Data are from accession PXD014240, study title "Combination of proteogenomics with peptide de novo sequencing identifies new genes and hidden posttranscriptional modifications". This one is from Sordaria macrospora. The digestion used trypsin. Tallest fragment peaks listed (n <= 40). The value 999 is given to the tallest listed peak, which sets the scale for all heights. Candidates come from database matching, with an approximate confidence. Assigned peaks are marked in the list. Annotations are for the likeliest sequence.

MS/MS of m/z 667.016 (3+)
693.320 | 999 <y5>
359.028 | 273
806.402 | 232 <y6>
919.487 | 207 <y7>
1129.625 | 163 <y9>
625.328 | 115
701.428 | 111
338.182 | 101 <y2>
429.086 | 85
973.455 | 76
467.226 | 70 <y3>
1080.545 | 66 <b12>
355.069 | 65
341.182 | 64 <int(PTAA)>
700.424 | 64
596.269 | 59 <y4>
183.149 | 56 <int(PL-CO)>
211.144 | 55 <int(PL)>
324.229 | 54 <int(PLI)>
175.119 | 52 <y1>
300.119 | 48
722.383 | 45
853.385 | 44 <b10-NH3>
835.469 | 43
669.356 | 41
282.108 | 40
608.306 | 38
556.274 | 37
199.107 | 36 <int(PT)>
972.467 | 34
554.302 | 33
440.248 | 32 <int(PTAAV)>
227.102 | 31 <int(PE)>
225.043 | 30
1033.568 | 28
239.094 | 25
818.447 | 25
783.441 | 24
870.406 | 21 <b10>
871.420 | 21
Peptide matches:
#1 GGMPTAAVNAPLILPEEYR (confidence 90%)
PTMs: none
Formula: C89H143N23O27S
Calculated monoisotopic mass: 1998.0244 Da
Explained intensity: 64%
Backbone bonds with an ion: 8 of 18
Residues whose order the peaks leave open: G1-A10, P11-L12